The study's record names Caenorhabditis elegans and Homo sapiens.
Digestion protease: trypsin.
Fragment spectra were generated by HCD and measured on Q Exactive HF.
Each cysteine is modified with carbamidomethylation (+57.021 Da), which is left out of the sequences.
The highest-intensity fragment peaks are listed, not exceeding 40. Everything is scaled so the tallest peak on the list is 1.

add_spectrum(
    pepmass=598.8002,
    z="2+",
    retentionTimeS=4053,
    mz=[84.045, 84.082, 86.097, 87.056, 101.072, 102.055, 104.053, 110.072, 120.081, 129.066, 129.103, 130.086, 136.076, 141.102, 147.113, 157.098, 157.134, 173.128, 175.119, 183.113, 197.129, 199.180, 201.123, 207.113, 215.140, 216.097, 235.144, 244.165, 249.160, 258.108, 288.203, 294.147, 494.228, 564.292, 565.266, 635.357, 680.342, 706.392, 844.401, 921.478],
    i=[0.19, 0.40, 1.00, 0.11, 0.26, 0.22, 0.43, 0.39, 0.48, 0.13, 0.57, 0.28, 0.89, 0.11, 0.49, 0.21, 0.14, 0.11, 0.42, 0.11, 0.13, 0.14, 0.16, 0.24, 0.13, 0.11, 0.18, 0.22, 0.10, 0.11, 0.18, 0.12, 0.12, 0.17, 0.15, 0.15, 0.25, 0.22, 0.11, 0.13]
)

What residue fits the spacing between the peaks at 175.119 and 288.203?
The interval measures 113.084 and matches leucine or isoleucine (L/I), residue mass 113.084.

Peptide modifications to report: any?
Negative.

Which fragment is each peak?
y1 175.119, y2 288.203, y5 635.357, y6 706.392, y8 921.478, b3-H2O 258.108, imm(E-H2O) 84.045, imm(L/I) 86.097, imm(Q) 101.072, imm(E) 102.055, imm(F) 120.081

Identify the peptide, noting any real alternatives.
SSTSQAFAEIR, very high